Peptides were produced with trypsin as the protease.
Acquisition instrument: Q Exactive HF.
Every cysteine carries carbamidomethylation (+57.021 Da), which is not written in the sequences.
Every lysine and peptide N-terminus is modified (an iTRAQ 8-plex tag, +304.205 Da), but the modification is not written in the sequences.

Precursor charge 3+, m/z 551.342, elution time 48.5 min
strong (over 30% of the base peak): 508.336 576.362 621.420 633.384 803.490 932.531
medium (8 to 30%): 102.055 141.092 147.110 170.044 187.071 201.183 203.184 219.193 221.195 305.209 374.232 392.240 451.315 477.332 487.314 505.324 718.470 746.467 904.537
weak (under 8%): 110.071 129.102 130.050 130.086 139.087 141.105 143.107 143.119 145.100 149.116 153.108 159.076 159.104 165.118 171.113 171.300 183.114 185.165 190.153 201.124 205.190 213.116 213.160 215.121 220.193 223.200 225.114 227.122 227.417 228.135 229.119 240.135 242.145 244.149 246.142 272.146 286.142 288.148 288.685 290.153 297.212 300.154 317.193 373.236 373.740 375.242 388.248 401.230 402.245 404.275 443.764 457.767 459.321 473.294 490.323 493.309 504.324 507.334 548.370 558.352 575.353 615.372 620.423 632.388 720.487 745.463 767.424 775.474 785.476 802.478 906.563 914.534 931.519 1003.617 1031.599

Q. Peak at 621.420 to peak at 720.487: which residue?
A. A difference of 99.067 is observed; it matches valine (V), residue mass 99.068.

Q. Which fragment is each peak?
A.
m/z 451.315: y1 +K
m/z 508.336: y2 +G
m/z 621.420: y3 +L
m/z 720.487: y4 +V
m/z 392.240: b1 +S
m/z 505.324: b2 +L
m/z 576.362: b3 +A
m/z 633.384: b4 +G
m/z 746.467: b5 +I
m/z 803.490: b6 +G
m/z 932.531: b7 +E
m/z 1031.599: b8 +V
m/z 490.323: y2-H2O
m/z 487.314: b2-H2O
m/z 558.352: b3-H2O
m/z 615.372: b4-H2O
m/z 785.476: b6-H2O
m/z 477.332: a2
m/z 548.370: a3
m/z 718.470: a5
m/z 904.537: a7
m/z 143.119: int GI-CO
m/z 159.076: int GE-CO
m/z 171.113: int GI
m/z 185.165: int VL-CO
m/z 187.071: int GE
m/z 213.160: int VL
m/z 300.154: int IGE
m/z 102.055: immonium E
m/z 305.209: whole tag

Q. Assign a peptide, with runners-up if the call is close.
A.
1. SLAGIGEVLGK (99%)